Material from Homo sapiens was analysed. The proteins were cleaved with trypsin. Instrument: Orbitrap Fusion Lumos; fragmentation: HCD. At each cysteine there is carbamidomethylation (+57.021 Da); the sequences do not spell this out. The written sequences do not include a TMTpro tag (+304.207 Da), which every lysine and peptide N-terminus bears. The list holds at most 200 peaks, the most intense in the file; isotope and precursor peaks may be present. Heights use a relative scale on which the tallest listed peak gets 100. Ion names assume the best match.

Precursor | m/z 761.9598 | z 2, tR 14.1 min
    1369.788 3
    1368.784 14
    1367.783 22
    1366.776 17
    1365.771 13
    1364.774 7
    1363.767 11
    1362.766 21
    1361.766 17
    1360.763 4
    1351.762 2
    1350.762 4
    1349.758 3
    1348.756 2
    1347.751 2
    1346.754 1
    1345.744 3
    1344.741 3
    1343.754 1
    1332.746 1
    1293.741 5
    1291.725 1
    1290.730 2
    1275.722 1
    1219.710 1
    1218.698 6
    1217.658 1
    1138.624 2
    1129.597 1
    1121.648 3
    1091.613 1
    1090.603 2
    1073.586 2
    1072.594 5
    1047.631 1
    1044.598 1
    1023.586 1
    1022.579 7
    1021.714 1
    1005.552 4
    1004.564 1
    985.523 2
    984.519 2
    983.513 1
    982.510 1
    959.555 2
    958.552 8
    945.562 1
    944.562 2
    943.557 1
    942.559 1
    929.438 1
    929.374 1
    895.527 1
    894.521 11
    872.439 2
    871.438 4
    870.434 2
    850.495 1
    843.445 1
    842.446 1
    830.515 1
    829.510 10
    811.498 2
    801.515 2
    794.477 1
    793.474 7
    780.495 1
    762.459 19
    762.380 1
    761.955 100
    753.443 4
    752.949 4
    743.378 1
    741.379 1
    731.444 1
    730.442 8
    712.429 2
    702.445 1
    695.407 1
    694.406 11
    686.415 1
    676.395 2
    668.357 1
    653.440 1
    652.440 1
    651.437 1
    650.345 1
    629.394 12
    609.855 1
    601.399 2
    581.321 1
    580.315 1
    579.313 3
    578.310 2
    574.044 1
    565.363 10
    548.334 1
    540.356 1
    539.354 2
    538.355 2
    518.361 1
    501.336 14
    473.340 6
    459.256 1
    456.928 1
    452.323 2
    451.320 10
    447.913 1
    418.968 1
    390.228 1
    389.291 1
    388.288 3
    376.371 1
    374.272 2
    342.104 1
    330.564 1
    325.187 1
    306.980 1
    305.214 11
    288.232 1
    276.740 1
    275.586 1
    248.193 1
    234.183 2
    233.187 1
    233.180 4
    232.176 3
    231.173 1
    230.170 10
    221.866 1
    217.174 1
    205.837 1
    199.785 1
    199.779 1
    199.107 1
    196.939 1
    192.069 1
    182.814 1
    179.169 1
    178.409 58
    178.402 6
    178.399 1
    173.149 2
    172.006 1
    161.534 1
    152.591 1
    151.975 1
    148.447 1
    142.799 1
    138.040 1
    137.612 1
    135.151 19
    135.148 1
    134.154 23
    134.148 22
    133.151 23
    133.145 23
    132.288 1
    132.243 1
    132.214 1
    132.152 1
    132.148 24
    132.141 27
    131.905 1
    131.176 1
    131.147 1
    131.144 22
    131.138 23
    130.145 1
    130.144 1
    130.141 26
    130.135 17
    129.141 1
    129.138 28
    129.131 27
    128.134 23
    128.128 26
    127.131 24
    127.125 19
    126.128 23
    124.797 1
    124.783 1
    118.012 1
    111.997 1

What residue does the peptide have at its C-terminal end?
The residue is lysine (K).

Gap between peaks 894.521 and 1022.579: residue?
For a gap of 128.058, the match is glutamine (Q), with residue mass 128.059.

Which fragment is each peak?
451.320	y1 +K
565.363	y2 +N
694.406	y3 +E
793.474	y4 +V
894.521	y5 +T
1022.579	y6 +Q
1121.648	y7 +V
501.336	b2 +PV
629.394	b3 +Q
730.442	b4 +T
829.510	b5 +V
958.552	b6 +E
1072.594	b7 +N
548.334	y2-17
676.395	y3-18
1004.564	y6-18
1005.552	y6-17
712.429	b4-18
811.498	b5-18
374.272	a1
473.340	a2
601.399	a3
702.445	a4
801.515	a5
1044.598	a7
752.949	parent-18^2+
761.955	parent^2+
305.214	tag ion
126.128	reporter
127.125	reporter
127.131	reporter
128.128	reporter
128.134	reporter
129.131	reporter
129.138	reporter
129.141	reporter
130.135	reporter
130.141	reporter
130.144	reporter
130.145	reporter
131.138	reporter
131.144	reporter
131.147	reporter
132.141	reporter
132.148	reporter
132.152	reporter
133.145	reporter
133.151	reporter
134.148	reporter
134.154	reporter
135.148	reporter
135.151	reporter
452.323	y1 isotope
695.407	y3 isotope
731.444	b4 isotope
762.459	parent^2+ isotope
794.477	y4 isotope
830.515	b5 isotope
895.527	y5 isotope
959.555	b6 isotope
1023.586	y6 isotope

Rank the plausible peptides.
PVQTVENK
Match probability: 0.99